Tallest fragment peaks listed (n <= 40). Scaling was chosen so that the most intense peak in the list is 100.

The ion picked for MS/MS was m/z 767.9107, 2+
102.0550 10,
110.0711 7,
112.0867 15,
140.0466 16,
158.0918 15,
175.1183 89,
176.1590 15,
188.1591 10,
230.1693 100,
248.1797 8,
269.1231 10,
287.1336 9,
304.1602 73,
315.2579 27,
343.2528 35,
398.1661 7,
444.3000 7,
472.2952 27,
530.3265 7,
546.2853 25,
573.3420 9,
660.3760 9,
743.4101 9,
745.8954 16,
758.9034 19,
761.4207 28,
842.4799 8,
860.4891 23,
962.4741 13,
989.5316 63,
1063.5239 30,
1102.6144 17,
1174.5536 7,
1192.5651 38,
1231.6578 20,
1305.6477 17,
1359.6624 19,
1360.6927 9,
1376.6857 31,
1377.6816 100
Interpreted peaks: 102.0550: E immonium | 112.0867: R-NH3 immonium | 158.0918: y1-NH3 | 175.1183: y1 | 230.1693: whole tag | 287.1336: y2-NH3 | 304.1602: y2 | 315.2579: a1 | 343.2528: b1 | 444.3000: a2 | 472.2952: b2 | 546.2853: y4 | 573.3420: b3 | 660.3760: b4 | 743.4101: b5-H2O | 758.9034: precursor-H2O 2+ | 761.4207: b5 | 842.4799: b6-H2O | 860.4891: b6 | 962.4741: y8 | 989.5316: b7 | 1063.5239: y9 | 1102.6144: b8 | 1174.5536: y10-H2O | 1192.5651: y10 | 1231.6578: b9 | 1360.6927: b10
Likeliest peptide: (+229.16)-IETSTVEIEER
Certainty: 99%
Could also be: nothing close
Formula: C62[13C]4H112N15[15N]O25 | Error: -1.3 ppm | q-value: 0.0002 | Observed mass: 1533.807 Da

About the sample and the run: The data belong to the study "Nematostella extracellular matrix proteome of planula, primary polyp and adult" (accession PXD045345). Species: Nematostella vectensis. Conditions of this sample: material: decellularized mesoglea (extracellular matrix). The proteins were cleaved with trypsin. Instrument used: Q Exactive.